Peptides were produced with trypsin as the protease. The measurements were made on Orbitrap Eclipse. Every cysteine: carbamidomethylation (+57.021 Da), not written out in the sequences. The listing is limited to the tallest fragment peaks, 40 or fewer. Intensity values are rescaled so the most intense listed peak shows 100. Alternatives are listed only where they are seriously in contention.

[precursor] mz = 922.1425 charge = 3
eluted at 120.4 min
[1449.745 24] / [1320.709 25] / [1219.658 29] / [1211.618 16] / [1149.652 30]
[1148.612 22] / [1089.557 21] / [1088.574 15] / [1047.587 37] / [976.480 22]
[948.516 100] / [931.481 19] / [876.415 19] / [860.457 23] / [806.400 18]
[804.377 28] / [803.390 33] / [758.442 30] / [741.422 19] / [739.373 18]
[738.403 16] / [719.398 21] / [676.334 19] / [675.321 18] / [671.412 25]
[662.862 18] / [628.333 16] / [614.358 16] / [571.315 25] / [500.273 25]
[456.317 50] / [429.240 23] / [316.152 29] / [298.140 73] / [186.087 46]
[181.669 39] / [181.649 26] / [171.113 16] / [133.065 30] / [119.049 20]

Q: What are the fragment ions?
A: y4 at 456.317; y6 +NT at 671.412; y7 +S at 758.442; y8 +W[+3.9949] at 948.516; y9 +V at 1047.587; y10 +T at 1148.612; y11 +A at 1219.658; y12 +T at 1320.709; y13 +E at 1449.745; b3 +DSL at 316.152; b4 +L at 429.240; b5 +A at 500.273; b6 +A at 571.315; b7 +G at 628.333; y7-NH3 at 741.422; y8-NH3 at 931.481; b3-H2O at 298.140

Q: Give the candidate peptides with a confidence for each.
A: DSLLAAGALCETLETATVW[+3.9949]SNTPVLK
How sure: highly likely, 90%

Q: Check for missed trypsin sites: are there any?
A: Zero.

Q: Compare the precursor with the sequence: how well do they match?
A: We calculate m/z 922.1406, so the error is +2.0 ppm.

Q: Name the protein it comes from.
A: Possible flavoprotein (Rv2251, L0TBR2), residues 336 to 361.